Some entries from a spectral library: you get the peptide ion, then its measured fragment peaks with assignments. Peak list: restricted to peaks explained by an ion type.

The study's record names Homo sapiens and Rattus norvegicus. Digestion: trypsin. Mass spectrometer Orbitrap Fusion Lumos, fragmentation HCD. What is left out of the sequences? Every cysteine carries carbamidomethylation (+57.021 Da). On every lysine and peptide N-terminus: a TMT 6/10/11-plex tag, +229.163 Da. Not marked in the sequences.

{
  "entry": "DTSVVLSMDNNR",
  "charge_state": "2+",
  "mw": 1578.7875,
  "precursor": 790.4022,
  "mz": [158.094, 175.120, 230.172, 272.137, 345.200, 386.181, 403.208, 418.253, 446.248, 505.286, 533.280, 604.354, 614.339, 632.350, 731.419, 736.309, 844.504, 849.395, 913.526, 948.463, 1134.564, 1235.613],
  "intensity": [13, 43, 100, 24, 53, 26, 94, 16, 16, 15, 58, 30, 12, 78, 68, 14, 21, 14, 11, 16, 13, 29],
  "ann": ["y1-NH3", "y1", "whole tag", "y2-NH3", "b1", "y3-NH3", "y3", "a2", "b2", "a3", "b3", "a4", "b4-H2O", "b4", "b5", "y6", "b6", "y7", "b7-H2O", "y8", "y10", "y11"]
}
How sure: 99%

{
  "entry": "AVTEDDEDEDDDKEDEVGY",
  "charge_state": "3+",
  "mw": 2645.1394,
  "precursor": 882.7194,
  "mz": [102.056, 136.077, 182.082, 217.083, 227.068, 230.172, 231.063, 239.104, 245.079, 273.214, 301.209, 372.283, 400.278, 483.317, 501.327, 602.339, 630.370, 717.366, 731.381, 745.398, 860.426, 989.470, 1090.483, 1104.497],
  "intensity": [24, 39, 42, 13, 18, 100, 8, 29, 34, 15, 51, 13, 44, 9, 25, 22, 31, 17, 7, 38, 55, 16, 7, 22],
  "ann": ["E immonium", "Y immonium", "y1", "internal ED-CO", "internal ED-H2O", "whole tag", "internal DD", "y2", "internal ED", "a1", "b1", "a2", "b2", "b3-H2O", "b3", "internal DKE", "b4", "internal DDKE", "internal KEDE", "b5", "b6", "b7", "b15++", "b8"]
}
How sure: 99%

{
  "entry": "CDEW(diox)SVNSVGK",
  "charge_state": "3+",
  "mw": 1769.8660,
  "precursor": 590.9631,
  "mz": [133.044, 230.172, 376.279, 433.301, 505.232, 532.370, 619.403, 634.276, 716.420, 733.448, 824.352, 852.347, 911.384, 921.369, 939.380],
  "intensity": [9, 63, 33, 100, 24, 22, 16, 22, 7, 16, 13, 31, 20, 22, 30],
  "ann": ["C(cam) immonium", "whole tag", "y1", "y2", "b2", "y3", "y4", "b3", "y5-NH3", "y5", "a4", "b4", "a5", "b5-H2O", "b5"]
}
How sure: 90%